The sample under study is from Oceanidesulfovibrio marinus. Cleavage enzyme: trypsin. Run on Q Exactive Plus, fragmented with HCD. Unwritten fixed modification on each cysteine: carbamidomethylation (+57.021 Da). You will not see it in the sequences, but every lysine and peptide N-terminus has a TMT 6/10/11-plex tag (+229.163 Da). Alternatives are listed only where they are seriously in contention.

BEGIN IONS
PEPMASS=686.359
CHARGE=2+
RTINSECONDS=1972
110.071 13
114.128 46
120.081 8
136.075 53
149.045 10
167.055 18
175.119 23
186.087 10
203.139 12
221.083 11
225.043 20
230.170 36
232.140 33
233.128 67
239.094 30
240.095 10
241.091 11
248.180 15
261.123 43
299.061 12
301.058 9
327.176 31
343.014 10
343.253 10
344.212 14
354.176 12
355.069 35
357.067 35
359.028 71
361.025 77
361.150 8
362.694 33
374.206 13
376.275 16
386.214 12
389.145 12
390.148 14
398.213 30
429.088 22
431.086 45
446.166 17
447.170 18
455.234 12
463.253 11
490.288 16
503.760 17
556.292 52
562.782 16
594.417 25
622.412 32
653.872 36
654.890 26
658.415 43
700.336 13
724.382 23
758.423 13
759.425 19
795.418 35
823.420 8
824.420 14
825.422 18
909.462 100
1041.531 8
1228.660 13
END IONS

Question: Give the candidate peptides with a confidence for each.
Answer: NPDPAANPYLA
Conf.: 0.99

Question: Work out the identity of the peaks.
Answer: 203.139 y2, 463.253 y4, 344.212 b1, 556.292 b3, 724.382 b5, 795.418 b6, 909.462 b7, 136.075 Imm-Y, 230.170 intact tag